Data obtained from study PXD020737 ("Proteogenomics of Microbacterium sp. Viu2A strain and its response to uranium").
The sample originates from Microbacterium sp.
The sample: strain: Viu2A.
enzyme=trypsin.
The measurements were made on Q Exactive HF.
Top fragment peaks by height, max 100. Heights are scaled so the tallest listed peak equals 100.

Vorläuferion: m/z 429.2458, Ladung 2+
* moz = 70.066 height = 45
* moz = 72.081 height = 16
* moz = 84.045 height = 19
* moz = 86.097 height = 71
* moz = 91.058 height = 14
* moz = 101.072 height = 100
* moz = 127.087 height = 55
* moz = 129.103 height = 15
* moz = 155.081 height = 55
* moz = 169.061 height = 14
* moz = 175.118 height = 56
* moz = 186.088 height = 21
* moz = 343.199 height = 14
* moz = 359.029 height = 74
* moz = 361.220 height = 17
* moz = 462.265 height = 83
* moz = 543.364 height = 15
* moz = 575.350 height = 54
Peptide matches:
  GPQITVSR | 0.99
Formula: C36H64N12O12
Monoisotopic mass: 856.4767 Da
Intensity explained: 79%
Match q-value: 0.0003
Assignments:
imm P 70.066
imm V 72.081
imm Q-NH3 84.045
imm L/I 86.097
imm Q 101.072
a2+ 127.087
b2+ 155.081
y1+ 175.118
y6-H2O++ 343.199
y3+ 361.220
y4+ 462.265
y5+ 575.350